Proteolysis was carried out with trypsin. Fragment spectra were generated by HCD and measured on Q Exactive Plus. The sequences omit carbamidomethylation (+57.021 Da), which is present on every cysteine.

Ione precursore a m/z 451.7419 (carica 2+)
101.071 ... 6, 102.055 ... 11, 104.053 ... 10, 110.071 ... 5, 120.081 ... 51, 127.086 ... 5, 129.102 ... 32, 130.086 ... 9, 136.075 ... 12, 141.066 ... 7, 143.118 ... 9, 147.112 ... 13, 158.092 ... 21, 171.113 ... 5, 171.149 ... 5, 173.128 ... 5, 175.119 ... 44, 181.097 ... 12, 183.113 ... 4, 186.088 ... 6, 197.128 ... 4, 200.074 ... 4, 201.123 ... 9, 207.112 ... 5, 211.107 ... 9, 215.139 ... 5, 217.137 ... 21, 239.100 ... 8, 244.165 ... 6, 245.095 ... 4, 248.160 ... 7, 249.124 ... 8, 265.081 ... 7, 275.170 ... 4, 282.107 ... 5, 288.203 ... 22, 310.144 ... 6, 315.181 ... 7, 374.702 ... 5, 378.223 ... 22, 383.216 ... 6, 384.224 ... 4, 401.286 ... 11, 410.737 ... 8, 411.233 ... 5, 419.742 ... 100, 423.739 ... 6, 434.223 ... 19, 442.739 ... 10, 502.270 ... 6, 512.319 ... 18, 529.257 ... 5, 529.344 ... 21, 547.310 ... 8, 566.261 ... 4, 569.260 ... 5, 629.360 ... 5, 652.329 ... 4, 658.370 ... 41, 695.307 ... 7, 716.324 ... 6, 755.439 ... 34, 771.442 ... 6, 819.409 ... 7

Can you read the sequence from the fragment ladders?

The neutral mass is 901.469 Da for the 2+ precursor at m/z 451.7419.

From a start of water plus a proton (19.018), the y ions read from the C-terminal end:
y1 175.119: +156.101 = R
y2 288.203: +113.084 = L/I
y3 401.286: +113.083 = L/I
y4 529.344: +128.058 = Q
y6 755.439: +226.095 = a gap (could be E + P, in either order)
Remainder from the last y ion to MH+: 147.04 = M(+15.99)

Combined: M(ox)[226.095]QLLR. These steps give only the mass of each gap. Any L could be I.

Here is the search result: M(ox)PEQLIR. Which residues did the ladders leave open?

The gap of 226.095 is PE, calculated 226.095.
Peptide mass: 901.469 Da (calculated).

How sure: almost certain
Fragment annotation: [(175.119, "y1"), (288.203, "y2"), (401.286, "y3"), (529.344, "y4"), (755.439, "y6"), (378.223, "y6 2+"), (245.095, "b2"), (158.092, "y1-NH3"), (512.319, "y4-NH3"), (181.097, "b2-CH4SO"), (419.742, "precursor-CH4SO 2+"), (442.739, "precursor-H2O 2+"), (101.071, "immonium Q"), (102.055, "immonium E"), (104.053, "immonium M")]